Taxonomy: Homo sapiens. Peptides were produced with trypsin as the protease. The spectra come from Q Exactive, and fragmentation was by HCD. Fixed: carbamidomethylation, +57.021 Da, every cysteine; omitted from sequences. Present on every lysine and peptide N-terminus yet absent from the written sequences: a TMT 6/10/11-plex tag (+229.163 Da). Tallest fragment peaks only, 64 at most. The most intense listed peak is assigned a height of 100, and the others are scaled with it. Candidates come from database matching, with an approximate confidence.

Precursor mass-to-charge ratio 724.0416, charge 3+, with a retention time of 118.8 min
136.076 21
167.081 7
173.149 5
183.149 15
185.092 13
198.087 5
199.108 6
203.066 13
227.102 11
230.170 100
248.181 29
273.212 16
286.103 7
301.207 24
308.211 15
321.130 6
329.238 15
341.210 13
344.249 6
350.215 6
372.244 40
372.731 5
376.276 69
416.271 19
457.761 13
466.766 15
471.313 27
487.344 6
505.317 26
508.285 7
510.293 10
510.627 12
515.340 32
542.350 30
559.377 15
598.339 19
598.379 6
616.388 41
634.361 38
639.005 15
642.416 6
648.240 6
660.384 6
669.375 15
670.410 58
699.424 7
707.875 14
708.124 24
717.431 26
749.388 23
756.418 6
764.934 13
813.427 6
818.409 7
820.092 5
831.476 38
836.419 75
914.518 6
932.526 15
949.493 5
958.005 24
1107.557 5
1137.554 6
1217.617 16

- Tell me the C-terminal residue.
  The residue is lysine (K).

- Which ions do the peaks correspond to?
  376.276 → y1
505.317 → y2
634.361 → y3
749.388 → y4
836.419 → y5
1137.554 → y8
329.238 → b1
416.271 → b2
515.340 → b3
616.388 → b4
717.431 → b5
831.476 → b6
932.526 → b7
818.409 → y5-H2O
598.379 → b4-H2O
699.424 → b5-H2O
914.518 → b7-H2O
1217.617 → b10-H2O
487.344 → a3
230.170 → cleaved tag

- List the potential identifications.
  VSVTTNTTDSVSDEEK (prob. 99%)

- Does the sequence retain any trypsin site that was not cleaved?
  Zero.

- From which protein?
  Dual E2 ubiquitin-conjugating enzyme/E3 ubiquitin-protein ligase BIRC6 (BIRC6, Q9NR09), residues 2944 to 2959.

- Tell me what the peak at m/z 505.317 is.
  mz=505.317; ion=y2; description=the last 2 residues (EK), charge 1+

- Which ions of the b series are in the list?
  b1, b2, b3, b4, b5, b6 and b7.